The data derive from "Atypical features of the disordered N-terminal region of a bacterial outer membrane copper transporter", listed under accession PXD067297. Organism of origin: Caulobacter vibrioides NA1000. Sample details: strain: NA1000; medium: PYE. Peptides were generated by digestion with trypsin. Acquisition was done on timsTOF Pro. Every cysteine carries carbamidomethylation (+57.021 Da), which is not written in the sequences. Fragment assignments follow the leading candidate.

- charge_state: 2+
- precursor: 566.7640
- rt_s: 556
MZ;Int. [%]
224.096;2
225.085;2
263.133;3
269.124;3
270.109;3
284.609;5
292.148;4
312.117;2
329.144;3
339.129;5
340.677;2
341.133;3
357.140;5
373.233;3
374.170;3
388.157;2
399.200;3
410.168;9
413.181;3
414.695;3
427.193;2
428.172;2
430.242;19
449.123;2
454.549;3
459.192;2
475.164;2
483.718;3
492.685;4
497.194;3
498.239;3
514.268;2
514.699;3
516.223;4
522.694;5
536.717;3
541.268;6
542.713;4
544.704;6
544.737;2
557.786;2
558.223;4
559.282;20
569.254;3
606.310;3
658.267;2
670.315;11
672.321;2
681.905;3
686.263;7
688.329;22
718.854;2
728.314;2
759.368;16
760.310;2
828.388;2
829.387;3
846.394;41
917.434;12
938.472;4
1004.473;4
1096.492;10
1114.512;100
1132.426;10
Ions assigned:
430.242,y4
559.282,y5 +E
688.329,y6 +E
759.368,y7 +A
846.394,y8 +S
917.434,y9 +A
1004.473,y10 +S
374.170,b4
541.268,y5-H2O
670.315,y6-H2O
828.388,y8-H2O
414.695,y8-H2O^2+
269.124,b3-H2O
270.109,b3-NH3
357.140,b4-NH3
427.193,b5-H2O
428.172,b5-NH3
686.263,b7-NH3
Leading candidate: QSASAEEPTGR [near certain]
PTMs: none | Elemental formula: C44H73N15O20 | Calculated mass: 1131.5156 Da | Intensity explained: 42% | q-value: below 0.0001